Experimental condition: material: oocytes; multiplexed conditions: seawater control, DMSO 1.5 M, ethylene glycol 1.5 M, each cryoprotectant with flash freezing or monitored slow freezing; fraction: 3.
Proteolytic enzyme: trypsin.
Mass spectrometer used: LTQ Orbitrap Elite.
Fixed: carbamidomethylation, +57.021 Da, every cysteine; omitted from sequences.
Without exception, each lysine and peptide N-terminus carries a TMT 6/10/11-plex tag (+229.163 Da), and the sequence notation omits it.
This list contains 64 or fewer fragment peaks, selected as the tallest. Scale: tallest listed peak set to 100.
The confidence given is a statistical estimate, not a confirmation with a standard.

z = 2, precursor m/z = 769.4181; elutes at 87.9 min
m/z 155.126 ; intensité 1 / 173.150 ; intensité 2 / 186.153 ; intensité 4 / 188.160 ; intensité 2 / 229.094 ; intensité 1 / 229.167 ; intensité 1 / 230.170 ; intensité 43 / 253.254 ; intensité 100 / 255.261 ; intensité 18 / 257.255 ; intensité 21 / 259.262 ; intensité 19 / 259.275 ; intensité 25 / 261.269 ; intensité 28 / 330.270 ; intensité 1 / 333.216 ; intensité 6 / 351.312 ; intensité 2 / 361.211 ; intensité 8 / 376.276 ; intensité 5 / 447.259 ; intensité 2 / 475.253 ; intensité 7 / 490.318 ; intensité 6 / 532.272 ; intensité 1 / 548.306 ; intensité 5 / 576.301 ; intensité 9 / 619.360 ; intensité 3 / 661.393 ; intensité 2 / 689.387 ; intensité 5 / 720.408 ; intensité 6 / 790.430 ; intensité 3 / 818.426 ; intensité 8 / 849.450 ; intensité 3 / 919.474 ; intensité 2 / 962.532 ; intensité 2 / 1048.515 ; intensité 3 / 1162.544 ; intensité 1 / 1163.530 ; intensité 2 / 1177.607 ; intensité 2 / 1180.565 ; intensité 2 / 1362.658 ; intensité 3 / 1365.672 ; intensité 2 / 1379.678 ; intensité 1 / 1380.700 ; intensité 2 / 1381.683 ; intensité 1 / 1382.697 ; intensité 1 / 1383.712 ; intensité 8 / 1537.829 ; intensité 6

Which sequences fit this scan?
MNTLETENK
Reliability: 99%

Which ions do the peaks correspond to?
m/z 230.170: whole tag
m/z 576.301: b3+
m/z 818.426: b5+
m/z 361.211: b1+
m/z 475.253: b2+
m/z 490.318: y2+
m/z 720.408: y4+
m/z 1537.829: precursor+
m/z 333.216: a1+
m/z 548.306: a3+
m/z 376.276: y1+
m/z 689.387: b4+
m/z 790.430: a5+
m/z 849.450: y5+
m/z 619.360: y3+
m/z 1048.515: b7+
m/z 962.532: y6+
m/z 447.259: a2+
m/z 919.474: b6+
m/z 661.393: a4+

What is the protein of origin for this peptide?
Elongation factor 1-delta (MGAL_10B031759, A0A8B6E013), residues 79 to 87.

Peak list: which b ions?
b1, b2, b3, b4, b5, b6 and b7.

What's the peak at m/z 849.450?
The m/z 849.450 peak is y5+, meaning the last 5 residues (ETENK), charge 1+.

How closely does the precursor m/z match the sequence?
Expected m/z 769.4184; deviation -0.4 ppm.